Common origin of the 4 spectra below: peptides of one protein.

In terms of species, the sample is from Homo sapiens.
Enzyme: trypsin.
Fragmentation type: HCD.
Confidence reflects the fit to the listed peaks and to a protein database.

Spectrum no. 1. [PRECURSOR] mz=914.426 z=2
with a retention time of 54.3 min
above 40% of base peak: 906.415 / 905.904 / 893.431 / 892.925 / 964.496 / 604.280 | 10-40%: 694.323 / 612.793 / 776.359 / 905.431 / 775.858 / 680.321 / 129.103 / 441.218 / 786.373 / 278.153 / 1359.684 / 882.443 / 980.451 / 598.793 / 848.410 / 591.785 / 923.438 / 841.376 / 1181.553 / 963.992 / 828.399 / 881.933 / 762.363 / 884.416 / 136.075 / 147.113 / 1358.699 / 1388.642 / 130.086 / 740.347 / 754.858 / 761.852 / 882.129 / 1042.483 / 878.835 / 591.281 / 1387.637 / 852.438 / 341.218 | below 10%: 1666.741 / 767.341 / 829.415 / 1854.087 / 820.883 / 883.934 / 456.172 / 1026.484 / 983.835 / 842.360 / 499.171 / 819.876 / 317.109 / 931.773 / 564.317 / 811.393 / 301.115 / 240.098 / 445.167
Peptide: [+43.0058]-EQSELRHGPFYYMK (firm, 99%)
Peak identities: 147.113 -> y1; 278.153 -> y2; 441.218 -> y3; 604.280 -> y4; 848.410 -> y6; 905.431 -> y7; 1042.483 -> y8; 828.399 -> y13^2+; 301.115 -> b2; 786.373 -> b6; 923.438 -> b7; 980.451 -> b8; 612.793 -> b10^2+; 1387.637 -> b11; 694.323 -> b11^2+; 775.858 -> b12^2+; 841.376 -> b13^2+; 129.103 -> y1-18; 130.086 -> y1-17; 1181.553 -> y9-17; 591.281 -> y9-17^2+; 819.876 -> y13-17^2+; 499.171 -> b4-18; 906.415 -> b7-17; 767.341 -> b12-17^2+; 905.904 -> p-17^2+; 136.075 -> imm(Y); 776.359 -> b12^2+ isotope; 1388.642 -> b11 isotope

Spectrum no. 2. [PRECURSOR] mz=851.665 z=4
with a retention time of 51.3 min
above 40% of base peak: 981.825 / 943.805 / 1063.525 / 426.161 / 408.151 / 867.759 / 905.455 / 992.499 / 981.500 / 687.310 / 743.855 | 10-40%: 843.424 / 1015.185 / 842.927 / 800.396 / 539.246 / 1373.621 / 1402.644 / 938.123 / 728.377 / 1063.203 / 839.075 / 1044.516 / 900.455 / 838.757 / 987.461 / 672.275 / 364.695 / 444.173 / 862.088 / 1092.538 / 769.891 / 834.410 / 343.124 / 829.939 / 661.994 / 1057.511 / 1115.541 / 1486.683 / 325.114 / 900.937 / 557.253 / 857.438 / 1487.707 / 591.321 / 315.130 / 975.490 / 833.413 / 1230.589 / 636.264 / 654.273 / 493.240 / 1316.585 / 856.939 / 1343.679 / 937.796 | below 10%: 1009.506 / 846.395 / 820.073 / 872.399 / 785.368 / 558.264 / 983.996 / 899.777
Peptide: ESGSTLDLSGSRETPSSILLGSNQGSDHSRSNK (firm, 99%)
Peak identities: 591.321 -> y5; 728.377 -> y6; 364.695 -> y6^2+; 987.461 -> y9; 558.264 -> y10^2+; 1316.585 -> y12; 1373.621 -> y13; 687.310 -> y13^2+; 1486.683 -> y14; 743.855 -> y14^2+; 800.396 -> y15^2+; 856.939 -> y16^2+; 900.455 -> y17^2+; 992.499 -> y19^2+; 661.994 -> y19^3+; 838.757 -> y24^3+; 867.759 -> y25^3+; 905.455 -> y26^3+; 943.805 -> y27^3+; 981.500 -> y28^3+; 1015.185 -> y29^3+; 1063.203 -> y31^3+; 846.395 -> b17^2+; 1044.516 -> b21^2+; 983.996 -> y19-17^2+; 343.124 -> b4-18; 444.173 -> b5-18; 557.253 -> b6-18; 672.275 -> b7-18; 785.368 -> b8-18; 872.399 -> b9-18; 1402.644 -> b14-18; 857.438 -> y16^2+ isotope

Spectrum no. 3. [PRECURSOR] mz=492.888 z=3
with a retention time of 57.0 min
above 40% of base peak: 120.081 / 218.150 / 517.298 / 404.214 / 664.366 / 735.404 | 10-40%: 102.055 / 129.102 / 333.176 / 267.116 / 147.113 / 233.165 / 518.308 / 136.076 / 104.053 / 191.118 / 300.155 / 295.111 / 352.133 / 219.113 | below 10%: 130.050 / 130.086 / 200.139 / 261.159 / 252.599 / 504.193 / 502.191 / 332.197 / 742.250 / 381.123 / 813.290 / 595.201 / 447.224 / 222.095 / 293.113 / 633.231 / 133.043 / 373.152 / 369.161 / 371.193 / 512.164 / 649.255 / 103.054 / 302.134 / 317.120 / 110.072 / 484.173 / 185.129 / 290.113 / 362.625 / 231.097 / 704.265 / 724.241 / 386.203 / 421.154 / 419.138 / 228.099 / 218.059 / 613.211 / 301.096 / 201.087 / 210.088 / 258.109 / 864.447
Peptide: MYGC[+57.0215]TEAFLADAK (firm, 99%)
Peak identities: 147.113 -> y1; 218.150 -> y2; 333.176 -> y3; 404.214 -> y4; 517.298 -> y5; 664.366 -> y6; 735.404 -> y7; 864.447 -> y8; 295.111 -> b2; 352.133 -> b3; 512.164 -> b4; 613.211 -> b5; 742.250 -> b6; 813.290 -> b7; 129.102 -> y1-18; 130.086 -> y1-17; 200.139 -> y2-18; 386.203 -> y4-18; 595.201 -> b5-18; 724.241 -> b6-18; 267.116 -> a2; 185.129 -> internal-LA; 191.118 -> internal-AF-28; 201.087 -> internal-EA; 218.059 -> internal-GC[+57.0215]; 219.113 -> internal-AF; 231.097 -> internal-TE; 233.165 -> internal-FL-28; 258.109 -> internal-ADA; 261.159 -> internal-FL; 300.155 -> internal-LAD; 302.134 -> internal-TEA; 332.197 -> internal-AFL; 371.193 -> internal-LADA; 381.123 -> internal-YGC[+57.0215]; 447.224 -> internal-FLAD; 102.055 -> imm(E); 104.053 -> imm(M); 120.081 -> imm(F); 133.043 -> imm(C(cam)); 136.076 -> imm(Y)

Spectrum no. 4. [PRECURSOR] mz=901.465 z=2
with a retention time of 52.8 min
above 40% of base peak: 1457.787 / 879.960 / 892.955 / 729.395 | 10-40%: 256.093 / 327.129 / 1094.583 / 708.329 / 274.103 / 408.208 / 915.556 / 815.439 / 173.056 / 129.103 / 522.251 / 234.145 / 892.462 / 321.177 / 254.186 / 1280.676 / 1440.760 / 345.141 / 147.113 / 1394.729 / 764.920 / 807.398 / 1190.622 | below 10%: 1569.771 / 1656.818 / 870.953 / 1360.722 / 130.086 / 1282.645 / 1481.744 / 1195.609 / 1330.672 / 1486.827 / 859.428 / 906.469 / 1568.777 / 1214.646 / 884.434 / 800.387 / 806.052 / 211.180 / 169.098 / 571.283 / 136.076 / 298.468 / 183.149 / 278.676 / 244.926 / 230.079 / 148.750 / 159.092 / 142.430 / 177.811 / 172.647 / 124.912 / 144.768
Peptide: [+43.0058]-ETAPAVQRVVWNSSSK (firm, 99%)
Peak identities: 147.113 -> y1; 234.145 -> y2; 321.177 -> y3; 408.208 -> y4; 522.251 -> y5; 708.329 -> y6; 807.398 -> y7; 906.469 -> y8; 1190.622 -> y10; 1360.722 -> y12; 1457.787 -> y13; 729.395 -> y13^2+; 764.920 -> y14^2+; 815.439 -> y15^2+; 173.056 -> b1; 274.103 -> b2; 345.141 -> b3; 1094.583 -> b10; 1280.676 -> b11; 1394.729 -> b12; 1481.744 -> b13; 1568.777 -> b14; 129.103 -> y1-18; 130.086 -> y1-17; 1440.760 -> y13-17; 256.093 -> b2-18; 327.129 -> b3-18; 892.462 -> p-18^2+; 892.955 -> p-17^2+; 169.098 -> internal-AP; 159.092 -> imm(W); 1569.771 -> b14 isotope

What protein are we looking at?
MYND-type zinc finger-containing chromatin reader ZMYND8 (ZMYND8, Q9ULU4).

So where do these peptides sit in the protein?
EQSELRHGPFYYMK (57-70), MYGCTEAFLADAK (206-218), ETAPAVQRVVWNSSSK (809-824), ESGSTLDLSGSRETPSSILLGSNQGSDHSRSNK (1116-1148).

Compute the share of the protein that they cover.
76 of 1186 residues covered (6%).